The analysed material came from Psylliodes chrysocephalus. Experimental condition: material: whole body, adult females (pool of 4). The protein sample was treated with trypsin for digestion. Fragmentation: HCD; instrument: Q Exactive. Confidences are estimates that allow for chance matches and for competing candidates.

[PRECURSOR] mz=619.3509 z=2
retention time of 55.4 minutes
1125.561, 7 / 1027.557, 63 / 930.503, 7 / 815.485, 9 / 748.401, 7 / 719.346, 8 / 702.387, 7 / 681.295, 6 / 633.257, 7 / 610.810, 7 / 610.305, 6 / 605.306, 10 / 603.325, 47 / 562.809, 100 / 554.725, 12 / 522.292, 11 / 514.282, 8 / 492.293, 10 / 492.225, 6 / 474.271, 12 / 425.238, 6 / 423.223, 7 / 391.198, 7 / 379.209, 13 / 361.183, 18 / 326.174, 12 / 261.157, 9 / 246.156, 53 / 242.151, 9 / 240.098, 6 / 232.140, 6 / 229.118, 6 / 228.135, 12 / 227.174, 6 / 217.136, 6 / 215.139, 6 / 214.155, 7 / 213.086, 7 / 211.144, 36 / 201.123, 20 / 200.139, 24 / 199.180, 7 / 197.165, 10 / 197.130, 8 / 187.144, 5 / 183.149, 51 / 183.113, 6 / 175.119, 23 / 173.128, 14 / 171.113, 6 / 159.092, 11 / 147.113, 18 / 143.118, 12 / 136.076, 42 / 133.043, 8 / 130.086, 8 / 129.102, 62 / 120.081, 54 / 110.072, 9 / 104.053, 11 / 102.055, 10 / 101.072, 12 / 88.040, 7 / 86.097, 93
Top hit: LPPDLVPPSFR
Posterior probability: 0.99
Calculated monoisotopic mass: 1236.6867 Da; Intensity explained: 52%; Bond coverage: 7 of 10; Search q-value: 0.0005; Residues whose order the peaks leave open: P7-F10
Fragment assignments:
y1	175.119
y5	603.325
y6	702.387
y7	815.485
y8	930.503
y9	1027.557
y9++	514.282
y10++	562.809
b2	211.144
b4	423.223
a2	183.149
internal VP	197.130
internal DL-CO	201.123
internal PD	213.086
internal DL	229.118
internal PDL	326.174
internal PDLV	425.238
internal PPDLV	522.292
imm(L/I)	86.097
imm(D)	88.040
imm(F)	120.081